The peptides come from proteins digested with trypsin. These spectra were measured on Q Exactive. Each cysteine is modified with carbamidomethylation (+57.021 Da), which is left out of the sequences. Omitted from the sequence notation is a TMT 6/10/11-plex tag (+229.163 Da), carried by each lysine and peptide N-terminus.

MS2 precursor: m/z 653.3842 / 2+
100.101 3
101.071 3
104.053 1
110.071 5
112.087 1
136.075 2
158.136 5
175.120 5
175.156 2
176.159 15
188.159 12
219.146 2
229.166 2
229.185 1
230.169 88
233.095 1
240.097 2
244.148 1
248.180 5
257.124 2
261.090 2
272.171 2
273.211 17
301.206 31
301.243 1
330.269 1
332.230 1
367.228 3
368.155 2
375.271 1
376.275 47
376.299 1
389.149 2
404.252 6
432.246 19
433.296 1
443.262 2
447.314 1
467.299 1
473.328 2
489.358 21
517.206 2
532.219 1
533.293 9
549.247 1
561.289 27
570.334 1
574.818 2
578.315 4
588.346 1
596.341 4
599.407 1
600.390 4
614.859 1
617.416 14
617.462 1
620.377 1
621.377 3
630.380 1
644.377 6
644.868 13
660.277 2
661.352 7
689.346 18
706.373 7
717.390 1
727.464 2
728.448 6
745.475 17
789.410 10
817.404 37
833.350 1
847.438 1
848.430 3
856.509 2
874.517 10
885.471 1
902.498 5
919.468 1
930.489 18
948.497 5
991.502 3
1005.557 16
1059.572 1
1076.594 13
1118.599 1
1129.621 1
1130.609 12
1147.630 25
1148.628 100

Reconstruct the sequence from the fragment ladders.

Neutral mass 1304.754 Da (precursor m/z 653.3842, 2+).

Start at 19.018 (water plus a proton) and follow the y series from the C-terminus:
y1 376.275: +357.257 = K(+229.16)
y2 489.358: +113.083 = L/I
y3 617.416: +128.058 = Q
y4 745.475: +128.059 = Q
y5 874.517: +129.042 = E
y6 1005.557: +131.040 = M
Gap between the last y ion and the whole peptide (MH+): 300.20 = A with the terminal +229.16

b-ion series, N-terminus onward, starting at 1.007 (a proton):
b1 301.206: +300.199 = A with the terminal +229.16
b2 432.246: +131.040 = M
b3 561.289: +129.043 = E
b4 689.346: +128.057 = Q
b5 817.404: +128.058 = Q
b6 930.489: +113.085 = L/I
The last b ion falls 357.26 short of MH+ minus water, which corresponds to K(+229.16)

The sequence assigned to this spectrum is AMEQQIK, and its computed mass is 1304.753 Da. These steps cannot tell L from I.

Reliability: 99%
Peak annotations:
230.17,whole tag
376.28,y1
817.40,b5
301.21,b1
561.29,b3
489.36,y2
432.25,b2
689.35,b4
930.49,b6
745.48,y4
273.21,a1
1005.56,y6
617.42,y3
644.87,prec-NH3^2
874.52,y5
789.41,a5
533.29,a3
661.35,a4
644.38,prec-H2O^2
404.25,a2
728.45,y4-NH3
902.50,a6
600.39,y3-NH3
101.07,imm(Q)
261.09,int ME
257.12,int QQ
856.51,y5-H2O
727.46,y4-H2O
517.21,int MEQQ
389.15,int MEQ
104.05,imm(M)
599.41,y3-H2O
233.10,int ME-CO